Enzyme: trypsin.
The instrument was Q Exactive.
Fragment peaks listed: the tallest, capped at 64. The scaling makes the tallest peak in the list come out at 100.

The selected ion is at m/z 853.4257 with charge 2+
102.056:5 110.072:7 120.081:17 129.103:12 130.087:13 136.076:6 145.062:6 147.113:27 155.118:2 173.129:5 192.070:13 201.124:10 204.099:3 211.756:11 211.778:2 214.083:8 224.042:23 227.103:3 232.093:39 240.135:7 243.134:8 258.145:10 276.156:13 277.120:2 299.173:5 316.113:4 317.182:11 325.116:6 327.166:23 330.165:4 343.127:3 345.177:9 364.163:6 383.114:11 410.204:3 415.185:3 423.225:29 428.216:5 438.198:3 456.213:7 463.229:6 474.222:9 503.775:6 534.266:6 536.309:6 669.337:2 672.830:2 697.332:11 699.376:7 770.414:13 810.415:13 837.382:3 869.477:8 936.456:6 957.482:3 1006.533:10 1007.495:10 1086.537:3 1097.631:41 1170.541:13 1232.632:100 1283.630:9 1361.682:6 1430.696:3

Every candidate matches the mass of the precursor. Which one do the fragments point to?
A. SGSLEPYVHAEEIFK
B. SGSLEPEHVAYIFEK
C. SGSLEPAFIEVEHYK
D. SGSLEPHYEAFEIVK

Answer: B
How many b and y ions match? 9 for A, 21 for B, 7 for C and 7 for D.

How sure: 0.99
Marked peaks: 102.056 imm(E) | 110.072 imm(H) | 120.081 imm(F) | 129.103 y1-H2O | 130.087 y1-NH3 | 136.076 imm(Y) | 145.062 b2 | 147.113 y1 | 173.129 internal SL-CO | 201.124 internal SL | 204.099 a3 | 214.083 b3-H2O | 227.103 internal EP | 232.093 b3 | 243.134 internal LE | 258.145 y2-H2O | 276.156 y2 | 277.120 internal FE | 317.182 a4 | 327.166 b4-H2O | 330.165 internal SLE | 345.177 b4 | 364.163 internal PEH | 423.225 y3 | 456.213 b5-H2O | 463.229 internal PEHV | 474.222 b5 | 503.775 y8^2 | 534.266 internal PEHVA | 536.309 y4 | 672.830 y11-NH3^2 | 697.332 internal PEHVAY | 699.376 y5 | 770.414 y6 | 837.382 b8 | 869.477 y7 | 936.456 b9 | 1006.533 y8 | 1007.495 b10 | 1170.541 b11 | 1232.632 y10 | 1283.630 b12 | 1361.682 y11 | 1430.696 b13